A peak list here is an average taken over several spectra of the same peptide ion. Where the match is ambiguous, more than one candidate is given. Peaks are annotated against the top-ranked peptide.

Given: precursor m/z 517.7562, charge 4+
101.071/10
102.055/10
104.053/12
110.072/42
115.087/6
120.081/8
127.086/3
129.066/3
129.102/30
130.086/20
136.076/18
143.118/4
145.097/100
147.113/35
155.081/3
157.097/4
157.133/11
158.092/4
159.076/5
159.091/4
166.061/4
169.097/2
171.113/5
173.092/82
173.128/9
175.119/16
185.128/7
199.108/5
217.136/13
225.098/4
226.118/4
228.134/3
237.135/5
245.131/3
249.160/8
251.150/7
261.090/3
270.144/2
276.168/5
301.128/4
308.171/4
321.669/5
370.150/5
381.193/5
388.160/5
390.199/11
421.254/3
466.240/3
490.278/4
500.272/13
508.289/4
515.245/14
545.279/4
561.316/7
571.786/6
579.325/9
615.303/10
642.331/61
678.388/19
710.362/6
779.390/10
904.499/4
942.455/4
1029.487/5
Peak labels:
m/z 175.119: y1 +R
m/z 545.279: y5
m/z 642.331: y6 +P
m/z 321.669: y6++
m/z 779.390: y7 +H
m/z 390.199: y7++
m/z 942.455: y8 +Y
m/z 1029.487: y9 +S
m/z 515.245: y9++
m/z 571.786: y10++ +L
m/z 615.303: y11++ +S
m/z 185.128: b2 +LA
m/z 421.254: b4 +VH
m/z 508.289: b5 +S
m/z 579.325: b6 +A
m/z 710.362: b7 +M
m/z 158.092: y1-NH3
m/z 490.278: b5-H2O
m/z 561.316: b6-H2O
m/z 157.133: a2
m/z 308.171: int AVH
m/z 370.150: int SYH-H2O
m/z 388.160: int SYH
m/z 102.055: immonium E
m/z 104.053: immonium M
m/z 110.072: immonium H
m/z 136.076: immonium Y
Call: LAVHSAMESLSYHPNANAR (near certain)
Formula: C88H138N28O28S
Matched intensity: 40%
Source protein: HTH-type transcriptional regulator GalR (galR, P03024)
Residues whose order the peaks leave open: L1-A2, V3-H4, N15-A18

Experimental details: Biological source: Escherichia coli. Fragmentation by HCD.